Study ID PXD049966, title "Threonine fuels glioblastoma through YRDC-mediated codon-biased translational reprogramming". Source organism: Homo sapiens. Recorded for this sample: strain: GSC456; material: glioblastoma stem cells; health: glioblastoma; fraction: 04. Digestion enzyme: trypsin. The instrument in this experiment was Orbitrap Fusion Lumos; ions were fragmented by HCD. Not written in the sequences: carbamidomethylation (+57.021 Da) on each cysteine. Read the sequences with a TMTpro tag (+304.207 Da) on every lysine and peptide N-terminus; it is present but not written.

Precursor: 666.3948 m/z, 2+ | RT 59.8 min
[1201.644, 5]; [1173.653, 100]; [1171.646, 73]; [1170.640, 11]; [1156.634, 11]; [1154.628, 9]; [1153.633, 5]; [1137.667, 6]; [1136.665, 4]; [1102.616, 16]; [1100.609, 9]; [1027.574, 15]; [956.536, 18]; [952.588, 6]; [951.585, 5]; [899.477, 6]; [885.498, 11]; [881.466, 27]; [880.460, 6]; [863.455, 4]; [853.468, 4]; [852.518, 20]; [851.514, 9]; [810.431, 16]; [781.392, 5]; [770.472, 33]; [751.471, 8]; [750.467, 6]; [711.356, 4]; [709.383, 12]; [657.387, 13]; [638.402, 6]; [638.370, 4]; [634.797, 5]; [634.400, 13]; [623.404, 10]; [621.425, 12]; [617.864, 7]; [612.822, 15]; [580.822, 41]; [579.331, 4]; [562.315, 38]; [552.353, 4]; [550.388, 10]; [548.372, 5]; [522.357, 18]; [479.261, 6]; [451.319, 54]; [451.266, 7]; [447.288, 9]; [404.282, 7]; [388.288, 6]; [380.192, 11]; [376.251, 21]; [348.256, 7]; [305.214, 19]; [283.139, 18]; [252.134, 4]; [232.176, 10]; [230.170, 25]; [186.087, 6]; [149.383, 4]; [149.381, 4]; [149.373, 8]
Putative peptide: AADFTAK - 0.99
Formula: C48[13C]14H100N10[15N]4O17
Calculated mass: 1330.7742 Da
Backbone bonds with an ion: 6 of 6
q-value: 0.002
Species: Homo sapiens
Observed mass: 1330.775 Da
Order taken from the database: none
Fragment assignments: 451.319 [y1], 562.315 [b3], 770.472 [y4], 881.466 [b6], 376.251 [b1], 305.214 [tag ion], 522.357 [y2], 956.536 [y6], 810.431 [b5], 657.387 [p-H2O++], 709.383 [b4], 885.498 [y5], 623.404 [y3], 447.288 [b2], 348.256 [a1], 863.455 [b6-H2O], 853.468 [a6]